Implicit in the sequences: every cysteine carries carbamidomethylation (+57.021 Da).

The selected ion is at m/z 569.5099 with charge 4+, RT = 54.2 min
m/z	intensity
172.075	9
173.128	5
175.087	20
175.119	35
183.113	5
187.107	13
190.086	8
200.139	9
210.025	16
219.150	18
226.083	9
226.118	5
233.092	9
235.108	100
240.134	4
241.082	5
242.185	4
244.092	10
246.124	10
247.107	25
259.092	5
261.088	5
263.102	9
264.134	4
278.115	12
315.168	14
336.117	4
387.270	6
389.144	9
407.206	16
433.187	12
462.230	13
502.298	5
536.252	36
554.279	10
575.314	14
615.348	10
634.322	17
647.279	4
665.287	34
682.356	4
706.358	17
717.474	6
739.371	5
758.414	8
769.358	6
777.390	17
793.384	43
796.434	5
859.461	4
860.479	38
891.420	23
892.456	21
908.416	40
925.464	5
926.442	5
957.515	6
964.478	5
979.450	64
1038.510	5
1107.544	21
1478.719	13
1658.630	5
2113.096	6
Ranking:
1. DFQYNEEELKADKEEMTR, probability 99%
PTMs: none
Monoisotopic mass: 2274.0110 Da
Precursor error: -0.2 ppm
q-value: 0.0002
Precursor neutral mass: 2274.010 Da
Assignments:
175.119	y1
200.139	int KA
226.083	int NE-H2O
235.108	a2
241.082	int EE-H2O
242.185	int LK
244.092	int NE
259.092	int EE
261.088	int EM
263.102	b2
278.115	int YN
315.168	int KAD
407.206	y3
536.252	y4
554.279	y9²⁺
647.279	y5-H2O
665.287	y5
793.384	y6
908.416	y7
979.450	y8
1107.544	y9
1478.719	y12

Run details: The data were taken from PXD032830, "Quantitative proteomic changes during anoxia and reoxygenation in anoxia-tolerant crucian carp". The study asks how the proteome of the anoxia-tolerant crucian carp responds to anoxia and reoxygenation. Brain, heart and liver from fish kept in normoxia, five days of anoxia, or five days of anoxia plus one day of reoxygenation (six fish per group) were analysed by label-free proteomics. Proteins were proteolysed with trypsin. MS instrument: Q Exactive.